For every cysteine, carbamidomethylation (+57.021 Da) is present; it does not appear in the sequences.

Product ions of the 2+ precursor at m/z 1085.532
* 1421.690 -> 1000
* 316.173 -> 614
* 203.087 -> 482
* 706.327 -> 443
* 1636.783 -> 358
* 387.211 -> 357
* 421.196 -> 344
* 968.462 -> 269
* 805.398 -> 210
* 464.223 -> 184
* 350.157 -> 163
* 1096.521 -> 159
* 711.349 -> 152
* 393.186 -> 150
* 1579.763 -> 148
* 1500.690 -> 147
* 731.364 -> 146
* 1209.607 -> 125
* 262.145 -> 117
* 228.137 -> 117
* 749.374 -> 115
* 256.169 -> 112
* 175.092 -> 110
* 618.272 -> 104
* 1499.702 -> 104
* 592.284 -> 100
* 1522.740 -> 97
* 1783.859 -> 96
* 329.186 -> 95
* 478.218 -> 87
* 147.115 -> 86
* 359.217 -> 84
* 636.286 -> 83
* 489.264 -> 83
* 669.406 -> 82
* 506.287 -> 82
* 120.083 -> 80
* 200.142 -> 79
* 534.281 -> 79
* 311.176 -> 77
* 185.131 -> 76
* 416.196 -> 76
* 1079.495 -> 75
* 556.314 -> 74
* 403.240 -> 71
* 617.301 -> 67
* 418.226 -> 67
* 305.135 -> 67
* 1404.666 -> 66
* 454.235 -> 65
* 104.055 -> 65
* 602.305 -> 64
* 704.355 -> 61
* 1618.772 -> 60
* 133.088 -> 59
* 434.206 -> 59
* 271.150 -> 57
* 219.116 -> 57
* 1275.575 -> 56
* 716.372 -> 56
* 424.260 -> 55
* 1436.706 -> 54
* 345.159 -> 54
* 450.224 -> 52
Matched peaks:
147.115 y1
262.145 y2
393.186 y3
464.223 y4
592.284 y5
706.327 y6
805.398 y7
968.462 y8
1096.521 y9
1209.607 y10
1421.690 y12
711.349 y12++
1522.740 y13
1579.763 y14
1636.783 y15
1783.859 y16
203.087 b2
316.173 b3
387.211 b4
534.281 b5
749.374 b8
1079.495 y9-NH3
1404.666 y12-NH3
1618.772 y15-H2O
731.364 b8-H2O
175.092 a2
359.217 a4
506.287 a5
185.131 AI internal
219.116 AF internal
256.169 AIA internal
403.240 AIAF internal
454.235 PDIQ internal
617.301 PDIQY internal
716.372 PDIQYV internal
104.055 Imm-M
120.083 Imm-F
Top candidate: MAIAFGGTPDIQYVNQAMDK
Assignment confidence: near certain, 99%
Other contenders: none found
Mods: none
Elemental formula: C95H148N24O30S2
Calculated mass: 2169.0235 Da
Intensity explained: 73%
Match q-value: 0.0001
From protein: ABC transporter permease (RAK27_02265, A0AAW9JVH0)
Protein positions: 111-130
Observed mass: 2169.049 Da

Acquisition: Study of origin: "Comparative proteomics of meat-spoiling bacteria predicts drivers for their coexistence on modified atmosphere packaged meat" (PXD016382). Experimental condition: material: bacterial cells; medium: meat simulation medium; time: exponential growth phase. Proteolytic enzyme: trypsin. Note that the data were acquired on Q Exactive HF-X with HCD fragmentation.